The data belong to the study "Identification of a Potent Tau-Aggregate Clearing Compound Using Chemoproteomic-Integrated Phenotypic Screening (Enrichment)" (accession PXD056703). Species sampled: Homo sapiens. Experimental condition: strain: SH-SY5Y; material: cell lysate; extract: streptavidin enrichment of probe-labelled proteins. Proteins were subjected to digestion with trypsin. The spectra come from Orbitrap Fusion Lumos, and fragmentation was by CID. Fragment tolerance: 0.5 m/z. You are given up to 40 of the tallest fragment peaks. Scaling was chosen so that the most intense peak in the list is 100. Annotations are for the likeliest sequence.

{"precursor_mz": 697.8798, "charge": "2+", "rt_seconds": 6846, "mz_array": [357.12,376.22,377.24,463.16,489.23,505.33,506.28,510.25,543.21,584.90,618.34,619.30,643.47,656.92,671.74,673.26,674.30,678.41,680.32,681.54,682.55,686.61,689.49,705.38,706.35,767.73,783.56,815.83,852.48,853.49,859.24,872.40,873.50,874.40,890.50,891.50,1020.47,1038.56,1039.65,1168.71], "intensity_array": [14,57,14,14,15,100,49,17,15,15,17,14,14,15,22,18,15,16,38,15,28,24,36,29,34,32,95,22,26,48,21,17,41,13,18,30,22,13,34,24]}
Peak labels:
mz,ion
357.12,b3
376.22,y1
377.24,y1 isotope
505.33,y2
543.21,b4
618.34,y3
673.26,b5-NH3
705.38,y4
852.48,y5
872.40,b7-H2O
890.50,b7
1038.56,y6
Sequence: NIEWFSIEK[+229.1629] (confidence 0.98)
Modified residues: a TMT 6/10/11-plex tag on K9 | Elemental formula: C63[13C]4H100N13[15N]O18 | Calculated monoisotopic mass: 1393.7445 Da | Mass error: +0.4 ppm | Intensity explained: 31% | Cleavages seen: 6 of 8 | Source protein: m7GpppN-mRNA hydrolase (DCP2, Q8IU60) | Residues: 196-204 | Protein's organism: Homo sapiens | Observed mass: 1393.745 Da